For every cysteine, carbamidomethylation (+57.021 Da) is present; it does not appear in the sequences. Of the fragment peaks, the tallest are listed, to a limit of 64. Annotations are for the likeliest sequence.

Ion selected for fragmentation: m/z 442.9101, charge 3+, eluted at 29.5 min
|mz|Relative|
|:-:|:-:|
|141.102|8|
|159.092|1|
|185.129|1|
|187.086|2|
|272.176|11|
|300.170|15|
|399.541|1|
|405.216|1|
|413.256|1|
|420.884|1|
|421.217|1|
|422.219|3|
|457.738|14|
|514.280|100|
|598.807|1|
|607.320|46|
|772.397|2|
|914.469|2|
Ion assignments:
772.397  y6
422.219  y7 2+ +A
914.469  y8 +A
457.738  y8 2+
514.280  y9 2+ +L
607.320  y10 2+ +W
405.216  y10 3+
300.170  b2 +IW
413.256  b3 +L
187.086  y3-NH3 2+
598.807  y10-NH3 2+
272.176  a2
185.129  internal LA
159.092  imm W
Rank 1: IWLAAPRENEK 99%
Modified residues: none | Formula: C60H95N17O17 | Theoretical neutral mass: 1325.7092 Da | Mass error: -0.5 ppm | Intensity explained: 94%

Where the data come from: Sample conditions: run type: standard. These are HCD spectra. Origin: chemical peptide synthesis.